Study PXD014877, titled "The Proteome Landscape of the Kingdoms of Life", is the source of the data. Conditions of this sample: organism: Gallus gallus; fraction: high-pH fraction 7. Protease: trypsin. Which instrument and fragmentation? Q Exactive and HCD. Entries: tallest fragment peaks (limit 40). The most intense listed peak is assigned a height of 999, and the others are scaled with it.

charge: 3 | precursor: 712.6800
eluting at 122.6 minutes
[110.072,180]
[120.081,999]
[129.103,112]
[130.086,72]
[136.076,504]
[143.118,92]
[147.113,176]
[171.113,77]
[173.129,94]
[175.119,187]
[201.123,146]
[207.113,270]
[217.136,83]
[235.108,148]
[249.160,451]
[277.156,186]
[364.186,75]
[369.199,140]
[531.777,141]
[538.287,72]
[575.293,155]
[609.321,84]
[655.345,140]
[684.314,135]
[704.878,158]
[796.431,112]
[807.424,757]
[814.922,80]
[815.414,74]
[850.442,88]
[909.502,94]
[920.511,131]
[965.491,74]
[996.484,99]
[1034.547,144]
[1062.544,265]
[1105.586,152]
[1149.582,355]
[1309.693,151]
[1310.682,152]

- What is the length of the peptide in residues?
  19 residues in total.

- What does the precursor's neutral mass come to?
  Neutral mass: 2135.018 Da; formula: (m/z − 1.00728) × 3.

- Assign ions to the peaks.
  175.119,y(1) +R
369.199,y(2) +H(+57.02)
807.424,y(6)
920.511,y(7) +L
1034.547,y(8) +N
1105.586,y(9) +A
1309.693,y(11) +GF
655.345,y(11)++
704.878,y(12)++ +V
814.922,y(14)++ +GY
850.442,y(15)++ +A
235.108,b(2) +FS
207.113,a(2)
110.072,immonium H
120.081,immonium F
136.076,immonium Y

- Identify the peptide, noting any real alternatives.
  * FSDSAGYVGFANLPNQVH(+57.02)R - 0.90

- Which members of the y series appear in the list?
  y1, y2, y6, y7, y8, y9, y11, y12, y14 and y15.

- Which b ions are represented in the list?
  b2.

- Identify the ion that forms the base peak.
  The peak at m/z 120.081 is the ion immonium F, which here means the immonium ion of phenylalanine.